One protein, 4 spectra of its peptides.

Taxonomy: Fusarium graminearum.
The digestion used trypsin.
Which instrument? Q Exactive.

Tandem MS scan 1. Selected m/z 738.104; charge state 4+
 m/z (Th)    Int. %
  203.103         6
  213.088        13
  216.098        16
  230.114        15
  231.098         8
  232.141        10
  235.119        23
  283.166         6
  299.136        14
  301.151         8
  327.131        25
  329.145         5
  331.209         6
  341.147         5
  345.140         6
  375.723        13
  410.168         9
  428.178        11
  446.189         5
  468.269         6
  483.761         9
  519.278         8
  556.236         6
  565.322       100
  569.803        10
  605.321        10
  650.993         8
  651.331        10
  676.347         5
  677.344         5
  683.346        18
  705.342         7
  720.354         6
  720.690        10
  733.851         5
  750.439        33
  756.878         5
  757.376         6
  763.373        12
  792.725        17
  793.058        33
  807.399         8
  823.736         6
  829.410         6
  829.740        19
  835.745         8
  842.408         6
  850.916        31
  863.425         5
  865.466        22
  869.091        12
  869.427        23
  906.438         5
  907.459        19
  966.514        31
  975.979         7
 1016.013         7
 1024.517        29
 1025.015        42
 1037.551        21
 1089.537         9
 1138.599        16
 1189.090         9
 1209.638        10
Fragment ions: y2 +GR (232.141), y3 +V (331.209), y4 +H (468.269), y5 +P (565.322), y5^2+ (283.166), y7 +GK (750.439), y7^2+ (375.723), y8 +D (865.466), y9 +T (966.514), y9^2+ (483.761), y10 +A (1037.551), y10^2+ (519.278), y11 +T (1138.599), y11^2+ (569.803), y12 +A (1209.638), y12^2+ (605.321), y15^2+ +SSE (756.878), y16^2+ +T (807.399), y17^2+ +S (850.916), y18^2+ +I (907.459), y19^2+ +H (975.979), y19^3+ (650.993), y20^2+ +P (1024.517), y20^3+ (683.346), y23^3+ +AQE (792.725), y25^3+ +TQ (869.091), b3 +GGT (216.098), b4 +E (345.140), b5 +T (446.189), y17-NH3^2+ (842.408), b4-H2O (327.131), b5-H2O (428.178), b6-H2O (556.236), parent-NH3^4+ (733.851), internal TE-CO (203.103), internal TE-H2O (213.088), internal TQ (230.114), internal TE (231.098), internal PH (235.119), internal TQA (301.151), internal AQE (329.145), y19^3+ 13C (651.331), y15^2+ 13C (757.376), y23^3+ 13C (793.058), y25^3+ 13C (869.427), y20^2+ 13C (1025.015)
Best match: GGTETQAQEPHISTSSEATATDGKPHVGR
Conf.: 0.99

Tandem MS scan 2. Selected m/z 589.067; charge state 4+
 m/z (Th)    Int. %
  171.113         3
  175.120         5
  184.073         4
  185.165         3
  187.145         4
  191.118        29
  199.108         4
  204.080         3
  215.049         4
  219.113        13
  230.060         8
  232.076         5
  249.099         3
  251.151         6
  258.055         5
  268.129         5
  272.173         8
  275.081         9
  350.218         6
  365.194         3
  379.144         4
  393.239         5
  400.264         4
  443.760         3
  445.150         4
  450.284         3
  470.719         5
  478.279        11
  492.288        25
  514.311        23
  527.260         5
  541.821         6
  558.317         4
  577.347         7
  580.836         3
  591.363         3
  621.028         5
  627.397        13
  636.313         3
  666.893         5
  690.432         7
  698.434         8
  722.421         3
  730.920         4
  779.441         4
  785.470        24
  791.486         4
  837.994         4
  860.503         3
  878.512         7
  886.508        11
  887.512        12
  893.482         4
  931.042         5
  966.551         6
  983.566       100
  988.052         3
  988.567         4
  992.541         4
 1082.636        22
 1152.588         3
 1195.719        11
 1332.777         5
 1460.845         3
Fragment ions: y1 +R (175.120), y2 +P (272.173), y3 +K (400.264), y4 +N (514.311), y5 +L (627.397), y6 +A (698.434), y7 +S (785.470), y7^2+ (393.239), y8 +T (886.508), y8^2+ (443.760), y9 +P (983.566), y9^2+ (492.288), y10 +V (1082.636), y10^2+ (541.821), y11 +L (1195.719), y12 +H (1332.777), y12^2+ (666.893), y13 +Q (1460.845), y13^2+ (730.920), y17^2+ (931.042), y17^3+ (621.028), y18^2+ +N (988.052), b2 +FA (219.113), b3 +C[+57.0215] (379.144), b11^2+ (636.313), y16-H2O^2+ (878.512), a2 (191.118), internal PT-CO (171.113), internal PT (199.108), internal AC[+57.0215]-CO (204.080), internal AC[+57.0215] (232.076), internal HL (251.151), internal C[+57.0215]N (275.081), internal HLV (350.218), internal VQH (365.194), internal IVQH (478.279), y8 13C (887.512)
Best match: FAC[+57.0215]NSTIVQHLVPTSALNKPR
Conf.: 0.99

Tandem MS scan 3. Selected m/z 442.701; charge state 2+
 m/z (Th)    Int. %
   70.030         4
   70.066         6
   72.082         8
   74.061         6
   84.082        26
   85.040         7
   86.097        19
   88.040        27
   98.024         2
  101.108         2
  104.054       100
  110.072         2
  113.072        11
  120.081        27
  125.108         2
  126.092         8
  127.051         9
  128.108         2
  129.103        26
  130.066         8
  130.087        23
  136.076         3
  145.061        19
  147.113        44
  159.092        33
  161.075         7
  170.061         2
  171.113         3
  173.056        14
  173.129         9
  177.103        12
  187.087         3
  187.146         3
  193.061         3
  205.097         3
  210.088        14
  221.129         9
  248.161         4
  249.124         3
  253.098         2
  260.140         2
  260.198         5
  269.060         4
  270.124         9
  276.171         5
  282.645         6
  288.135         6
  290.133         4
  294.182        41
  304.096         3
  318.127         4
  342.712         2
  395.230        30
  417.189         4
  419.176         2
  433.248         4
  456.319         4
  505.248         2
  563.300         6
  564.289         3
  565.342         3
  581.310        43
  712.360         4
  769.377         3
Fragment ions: y1 +K (147.113), y2 +F (294.182), y3 +T (395.230), y4 +W (581.310), y6 +GM (769.377), b2 +DG (173.056), b3 +M (304.096), y1-H2O (129.103), y1-NH3 (130.087), y2-H2O (276.171), y4-H2O (563.300), y4-NH3^2+ (282.645), a1 (88.040), a2 (145.061), internal TF-CO (221.129), internal TF (249.124), internal WT-CO (260.140), internal WT-H2O (270.124), internal WT (288.135), internal MW-CO (290.133), internal MW (318.127), internal MWT (419.176), immonium T (74.061), immonium K-NH3 (84.082), immonium K (101.108), immonium M (104.054), immonium F (120.081), immonium W (159.092)
Best match: DGMWTFK
Conf.: 0.99

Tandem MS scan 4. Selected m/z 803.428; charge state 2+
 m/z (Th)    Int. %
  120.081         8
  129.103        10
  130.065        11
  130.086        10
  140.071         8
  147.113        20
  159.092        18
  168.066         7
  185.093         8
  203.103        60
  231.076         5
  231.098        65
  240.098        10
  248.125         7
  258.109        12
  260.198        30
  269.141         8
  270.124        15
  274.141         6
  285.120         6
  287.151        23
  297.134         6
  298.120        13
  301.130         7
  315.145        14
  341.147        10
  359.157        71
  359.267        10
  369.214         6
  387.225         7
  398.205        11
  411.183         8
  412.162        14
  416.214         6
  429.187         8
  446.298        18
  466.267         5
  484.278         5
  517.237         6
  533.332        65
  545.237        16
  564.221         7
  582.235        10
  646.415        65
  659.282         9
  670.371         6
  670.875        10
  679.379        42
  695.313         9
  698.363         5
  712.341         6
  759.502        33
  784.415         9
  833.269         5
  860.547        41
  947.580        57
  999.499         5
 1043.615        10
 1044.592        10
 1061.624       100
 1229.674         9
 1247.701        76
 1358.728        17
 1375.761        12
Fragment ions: y1 +K (147.113), y2 +L (260.198), y3 +V (359.267), y4 +S (446.298), y5 +S (533.332), y6 +I (646.415), y7 +I (759.502), y8 +T (860.547), y9 +S (947.580), y10 +N (1061.624), y11 +W (1247.701), y12 +Q (1375.761), b2 +TE (231.098), b3 +Q (359.157), b4 +W (545.237), b5 +N (659.282), y1-H2O (129.103), y1-NH3 (130.086), y10-H2O (1043.615), y10-NH3 (1044.592), y12-NH3 (1358.728), y12-H2O^2+ (679.379), b3-H2O (341.147), a2 (203.103), internal EQ-H2O (240.098), internal EQ (258.109), internal SSV (274.141), internal QW-CO (287.151), internal WN (301.130), internal QW (315.145), internal ISSV (387.225), internal NSTI (416.214), internal QWN (429.187), immonium W (159.092)
Best match: TEQWNSTIISSVLK
Conf.: 0.99

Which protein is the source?
Dynein light chain (FUG_LOCUS179067, A0A2H3H326, Gibberella zeae).

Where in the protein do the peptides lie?
TEQWNSTIISSVLK (34-47), FACNSTIVQHLVPTSALNKPR (65-85), GGTETQAQEPHISTSSEATATDGKPHVGR (86-114), DGMWTFK (130-136).

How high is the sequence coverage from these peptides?
Residues covered: 71; residues in the protein: 156; coverage: 46%.